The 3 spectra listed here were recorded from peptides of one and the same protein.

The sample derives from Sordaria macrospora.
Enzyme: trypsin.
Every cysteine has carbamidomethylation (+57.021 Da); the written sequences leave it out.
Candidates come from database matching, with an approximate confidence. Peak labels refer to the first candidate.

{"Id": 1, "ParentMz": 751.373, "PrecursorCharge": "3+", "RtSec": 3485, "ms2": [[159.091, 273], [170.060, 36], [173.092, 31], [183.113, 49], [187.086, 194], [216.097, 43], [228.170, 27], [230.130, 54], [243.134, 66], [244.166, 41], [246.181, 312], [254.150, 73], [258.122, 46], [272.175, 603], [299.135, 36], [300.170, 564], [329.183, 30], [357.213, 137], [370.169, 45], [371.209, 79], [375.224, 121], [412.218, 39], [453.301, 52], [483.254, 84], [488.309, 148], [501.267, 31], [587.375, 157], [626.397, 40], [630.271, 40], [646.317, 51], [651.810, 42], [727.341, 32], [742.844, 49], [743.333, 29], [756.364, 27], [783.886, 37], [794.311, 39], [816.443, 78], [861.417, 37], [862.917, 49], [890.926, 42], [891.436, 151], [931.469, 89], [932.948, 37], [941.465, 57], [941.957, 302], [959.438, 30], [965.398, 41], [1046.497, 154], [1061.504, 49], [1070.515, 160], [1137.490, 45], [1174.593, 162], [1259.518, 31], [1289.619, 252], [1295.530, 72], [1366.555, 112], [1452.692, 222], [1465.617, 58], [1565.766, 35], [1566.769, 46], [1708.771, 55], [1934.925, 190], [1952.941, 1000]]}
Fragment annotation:
  159.091 Imm-W
  173.092 internal AT
  216.097 internal TGG
  228.170 y2-H2O
  230.130 internal WA-CO
  243.134 internal LE
  246.181 y2
  258.122 internal WA
  272.175 a2
  300.170 b2
  329.183 internal GGTL
  357.213 y3-H2O
  371.209 b3
  375.224 y3
  488.309 y4
  587.375 y5
  816.443 y7
  890.926 y16^2+
  931.469 y8
  932.948 y17-NH3^2+
  1046.497 y9
  1061.504 y19-NH3^2+
  1174.593 y10
  1289.619 y11
  1452.692 y12
  1565.766 y13
  1566.769 y13 isotope
  1934.925 y18-H2O
  1952.941 y18
Candidate: IWATGGTLYDKDDNDVLEVK (99%)

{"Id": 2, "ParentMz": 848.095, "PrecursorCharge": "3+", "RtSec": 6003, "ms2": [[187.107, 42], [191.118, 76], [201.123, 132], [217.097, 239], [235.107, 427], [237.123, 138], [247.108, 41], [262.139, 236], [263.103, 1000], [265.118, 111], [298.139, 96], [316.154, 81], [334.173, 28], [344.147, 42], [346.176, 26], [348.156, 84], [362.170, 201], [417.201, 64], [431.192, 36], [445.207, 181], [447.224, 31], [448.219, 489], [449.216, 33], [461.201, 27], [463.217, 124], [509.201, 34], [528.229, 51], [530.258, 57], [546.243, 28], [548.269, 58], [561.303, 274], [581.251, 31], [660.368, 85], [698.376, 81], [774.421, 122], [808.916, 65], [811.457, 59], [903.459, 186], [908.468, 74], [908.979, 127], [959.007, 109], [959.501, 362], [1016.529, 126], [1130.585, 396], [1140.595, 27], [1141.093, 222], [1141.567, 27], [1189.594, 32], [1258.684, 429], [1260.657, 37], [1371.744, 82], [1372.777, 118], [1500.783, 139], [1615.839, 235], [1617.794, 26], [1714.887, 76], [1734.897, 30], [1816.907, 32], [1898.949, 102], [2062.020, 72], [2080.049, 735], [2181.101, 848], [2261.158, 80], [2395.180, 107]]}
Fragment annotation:
  201.123 internal VT
  235.107 a2
  237.123 internal TY-CO
  247.108 internal TY-H2O
  262.139 y2
  263.103 b2
  265.118 internal TY
  334.173 a3
  344.147 internal VDE
  362.170 b3
  431.192 y3-NH3
  445.207 b4-H2O
  448.219 y3
  463.217 b4
  561.303 y4
  660.368 y5
  774.421 y6
  903.459 y7
  908.468 y15^2+
  959.007 y16^2+
  1016.529 y8
  1130.585 y9
  1140.595 y19^2+
  1141.093 b19^2+
  1189.594 b20-H2O^2+
  1258.684 y10
  1371.744 y11
  1500.783 y12
  1615.839 y13
  1714.887 y14
  1898.949 y16-H2O
  2062.020 y17-H2O
  2080.049 y17
  2181.101 y18
  2395.180 y20
Candidate: FDVTYTTVDEIKNLENVLWDK (99%)

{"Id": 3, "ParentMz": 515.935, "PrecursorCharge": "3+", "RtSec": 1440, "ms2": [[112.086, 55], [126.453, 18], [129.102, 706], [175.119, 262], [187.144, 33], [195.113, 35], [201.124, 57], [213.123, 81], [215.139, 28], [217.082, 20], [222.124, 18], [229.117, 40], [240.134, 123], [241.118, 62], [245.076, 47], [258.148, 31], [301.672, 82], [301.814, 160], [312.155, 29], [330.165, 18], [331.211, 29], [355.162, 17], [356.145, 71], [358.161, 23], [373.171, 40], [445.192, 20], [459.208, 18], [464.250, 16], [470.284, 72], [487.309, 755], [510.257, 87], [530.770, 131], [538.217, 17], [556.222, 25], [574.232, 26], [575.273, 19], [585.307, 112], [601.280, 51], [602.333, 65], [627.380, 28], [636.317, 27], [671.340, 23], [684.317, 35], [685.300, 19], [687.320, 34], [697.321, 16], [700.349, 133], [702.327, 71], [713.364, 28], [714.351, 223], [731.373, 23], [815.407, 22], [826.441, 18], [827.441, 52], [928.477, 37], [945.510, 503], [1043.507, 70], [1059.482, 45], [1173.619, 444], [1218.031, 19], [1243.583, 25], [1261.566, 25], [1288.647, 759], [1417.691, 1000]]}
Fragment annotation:
  112.086 Imm-R-NH3
  175.119 y1
  187.144 internal TL-CO
  201.124 internal DL-CO
  215.139 internal TL
  217.082 internal DT
  229.117 internal DL
  240.134 b2-H2O
  241.118 b2-NH3
  245.076 internal ED
  258.148 b2
  301.672 y5^2+
  312.155 internal LDT-H2O
  330.165 internal LDT
  355.162 b3-H2O
  356.145 b3-NH3
  358.161 internal EDL
  373.171 b3
  445.192 internal DLDT
  459.208 internal DTLE
  464.250 y8-H2O^2+
  470.284 y4-NH3
  487.309 y4
  510.257 parent-NH3^3+
  530.770 y9^2+
  585.307 y5-NH3
  601.280 b5
  602.333 y5
  636.317 y11-NH3^2+
  684.317 b6-H2O
  685.300 b6-NH3
  700.349 y12-H2O^2+
  702.327 b6
  713.364 y6-H2O
  714.351 y6-NH3
  731.373 y6
  815.407 b7
  826.441 y7-H2O
  827.441 y7-NH3
  928.477 y8-NH3
  945.510 y8
  1043.507 y9-NH3
  1059.482 b9
  1173.619 y10
  1288.647 y11
  1417.691 y12
Candidate: KEDLDTLEDGVRR (99%)

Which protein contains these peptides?
NmrA-like domain-containing protein (SMACR_06926, A0A8S8ZX20).

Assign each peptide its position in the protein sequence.
FDVTYTTVDEIKNLENVLWDK (262-282), IWATGGTLYDKDDNDVLEVK (301-320), KEDLDTLEDGVRR (321-333).

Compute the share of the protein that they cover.
The sequence coverage is 54 of 348 residues, equal to 16%.